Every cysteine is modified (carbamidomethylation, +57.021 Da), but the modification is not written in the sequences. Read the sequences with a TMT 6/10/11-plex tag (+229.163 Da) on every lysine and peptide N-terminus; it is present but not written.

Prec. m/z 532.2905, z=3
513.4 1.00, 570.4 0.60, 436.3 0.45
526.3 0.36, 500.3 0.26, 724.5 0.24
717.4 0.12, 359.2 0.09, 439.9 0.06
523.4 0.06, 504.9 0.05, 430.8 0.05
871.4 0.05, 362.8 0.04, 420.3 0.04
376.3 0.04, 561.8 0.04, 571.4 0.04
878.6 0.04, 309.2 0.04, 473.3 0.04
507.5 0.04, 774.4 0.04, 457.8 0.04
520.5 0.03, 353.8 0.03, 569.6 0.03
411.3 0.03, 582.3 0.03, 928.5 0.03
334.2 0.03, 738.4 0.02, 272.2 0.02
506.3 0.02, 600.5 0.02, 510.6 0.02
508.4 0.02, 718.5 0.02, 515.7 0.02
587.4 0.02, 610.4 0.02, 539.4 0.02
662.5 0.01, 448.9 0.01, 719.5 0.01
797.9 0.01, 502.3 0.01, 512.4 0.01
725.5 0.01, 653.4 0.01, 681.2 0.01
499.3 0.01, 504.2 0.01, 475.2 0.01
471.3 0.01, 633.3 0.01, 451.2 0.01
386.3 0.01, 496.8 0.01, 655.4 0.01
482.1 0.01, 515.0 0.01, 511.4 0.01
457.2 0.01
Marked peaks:
513.4,y10++
570.4,b4
436.3,y8++
526.3,parent-H2O+++
724.5,b6
717.4,y6
359.2,y6++
439.9,b8++
430.8,b8-H2O++
871.4,y8
571.4,b4 iso1
878.6,b8
473.3,y4
774.4,y7
411.3,b7++
928.5,y9
272.2,y2
718.5,y6 iso1
725.5,b6 iso1
First choice: LGGLPGPGPM(ox)SNPR
Confidence: 0.99
Precursor mass error: -0.2 ppm | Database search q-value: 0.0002 | Source protein: Decreased expression in renal and prostate cancer protein (DERPC, P0CG12) | Protein positions: 147-160

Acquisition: The sample was taken from Homo sapiens. Conditions of this sample: run type: fraction series; strain: Jurkat; material: cells; health: T-cell acute lymphoblastic leukemia cell line; time: 4 hours; tmt channels: vehicle (DMSO) x3, ALV1 1 µM, ALV2 1 µM; fraction: 15. Digestion enzyme: trypsin. The fragmentation method was CID, and the measurements were made on Orbitrap Fusion Lumos. Low-resolution MS/MS; allow 0.5 m/z on fragment masses.